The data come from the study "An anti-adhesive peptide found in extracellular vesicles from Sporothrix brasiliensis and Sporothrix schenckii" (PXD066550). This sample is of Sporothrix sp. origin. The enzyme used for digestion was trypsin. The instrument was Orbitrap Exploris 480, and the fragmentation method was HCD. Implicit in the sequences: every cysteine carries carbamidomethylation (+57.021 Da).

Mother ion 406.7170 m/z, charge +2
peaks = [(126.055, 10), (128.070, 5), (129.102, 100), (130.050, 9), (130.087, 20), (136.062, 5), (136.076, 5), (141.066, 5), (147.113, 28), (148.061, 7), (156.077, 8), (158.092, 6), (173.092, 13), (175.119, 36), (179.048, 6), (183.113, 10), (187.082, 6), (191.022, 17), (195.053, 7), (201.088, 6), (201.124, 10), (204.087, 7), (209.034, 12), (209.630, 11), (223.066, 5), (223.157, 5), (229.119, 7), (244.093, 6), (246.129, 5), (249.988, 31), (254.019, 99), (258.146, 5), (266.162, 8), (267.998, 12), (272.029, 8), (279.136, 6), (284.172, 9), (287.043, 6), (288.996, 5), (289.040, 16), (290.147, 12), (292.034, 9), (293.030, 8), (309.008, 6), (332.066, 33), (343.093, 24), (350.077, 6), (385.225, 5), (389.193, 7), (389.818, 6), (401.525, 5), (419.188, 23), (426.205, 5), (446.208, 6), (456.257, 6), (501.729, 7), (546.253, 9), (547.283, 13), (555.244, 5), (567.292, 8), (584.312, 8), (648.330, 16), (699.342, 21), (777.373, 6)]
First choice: LDQATHK [90%]
Modified residues: none | Elemental formula: C34H57N11O12 | Calculated mass: 811.4188 Da | Precursor mass error: +0.8 ppm | Share of listed intensity explained: 27% | Bond coverage: 5 of 6 | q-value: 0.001
Identified fragments: 129.102 (y_1-H2O) | 130.087 (y_1-NH3) | 147.113 (y_1) | 201.124 (a_2) | 229.119 (b_2) | 266.162 (y_2-H2O) | 284.172 (y_2) | 456.257 (y_4) | 567.292 (y_5-NH3) | 584.312 (y_5) | 699.342 (y_6)
Likely interfering peptide: KAENETKEDR/3 at m/z 407.20, with 175.119 (y_1) | 290.147 (y_2) | 419.188 (y_3) | 547.283 (y_4) | 648.330 (y_5) | 777.373 (y_6)